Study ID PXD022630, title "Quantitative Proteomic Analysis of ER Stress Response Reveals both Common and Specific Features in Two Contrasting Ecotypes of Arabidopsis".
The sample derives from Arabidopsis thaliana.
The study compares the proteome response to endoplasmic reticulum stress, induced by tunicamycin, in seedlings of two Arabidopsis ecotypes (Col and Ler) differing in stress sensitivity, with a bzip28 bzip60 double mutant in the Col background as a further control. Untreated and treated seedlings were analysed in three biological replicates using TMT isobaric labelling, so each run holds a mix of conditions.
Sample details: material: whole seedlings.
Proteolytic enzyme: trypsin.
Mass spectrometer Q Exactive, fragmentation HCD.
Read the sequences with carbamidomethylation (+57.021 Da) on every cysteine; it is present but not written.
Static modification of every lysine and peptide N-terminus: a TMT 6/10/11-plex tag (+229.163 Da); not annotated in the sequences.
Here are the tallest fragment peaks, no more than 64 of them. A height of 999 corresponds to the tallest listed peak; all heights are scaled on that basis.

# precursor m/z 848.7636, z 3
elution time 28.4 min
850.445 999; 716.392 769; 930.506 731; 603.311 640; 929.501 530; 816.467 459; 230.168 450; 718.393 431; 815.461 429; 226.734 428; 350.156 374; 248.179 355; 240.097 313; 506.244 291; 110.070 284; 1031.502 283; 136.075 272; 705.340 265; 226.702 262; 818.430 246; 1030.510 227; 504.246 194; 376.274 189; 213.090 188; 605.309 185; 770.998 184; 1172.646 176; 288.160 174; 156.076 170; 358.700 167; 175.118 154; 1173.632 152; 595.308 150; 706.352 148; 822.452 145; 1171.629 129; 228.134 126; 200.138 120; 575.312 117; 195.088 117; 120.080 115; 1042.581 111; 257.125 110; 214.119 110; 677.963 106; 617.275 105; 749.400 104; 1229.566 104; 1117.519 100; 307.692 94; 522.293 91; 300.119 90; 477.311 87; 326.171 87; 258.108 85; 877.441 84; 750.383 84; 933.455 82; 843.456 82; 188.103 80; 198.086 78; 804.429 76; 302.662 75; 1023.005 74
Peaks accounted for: 716.39 [b4]; 603.31 [b3]; 929.50 [b6]; 230.17 [whole tag]; 815.46 [b5]; 350.16 [y3]; 506.24 [y5]; 110.07 [imm. H]; 1031.50 [y10 M+1]; 705.34 [y7]; 818.43 [y8]; 1030.51 [y10]; 504.25 [b2]; 1172.65 [b8 M+1]; 156.08 [y1]; 1173.63 [b8 M+2]; 706.35 [y7 M+1]; 1171.63 [b8]; 575.31 [a3]; 195.09 [y2-H2O]; 1042.58 [b7]; 257.13 [int(AQG)]; 617.28 [y6-NH3]; 1117.52 [y11]; 300.12 [int(SPD)]; 326.17 [int(PDI)]; 933.46 [y9]
Best hit: CNVLVNIEQQSPDIAQGVHGH - 0.99
Calculated mass: 2543.2754 Da
Precursor mass error: -2.5 ppm
Explained intensity: 47%
Bond coverage: 15 of 20
Protein: S-adenosylmethionine synthase 3 (METK3, Q9SJL8)
Residues: 90-110
Protein's organism: Arabidopsis thaliana
Observed mass: 2543.269 Da
Stretches of unproven order: C1-N2, A15-Q16, G17-V18, H19-G20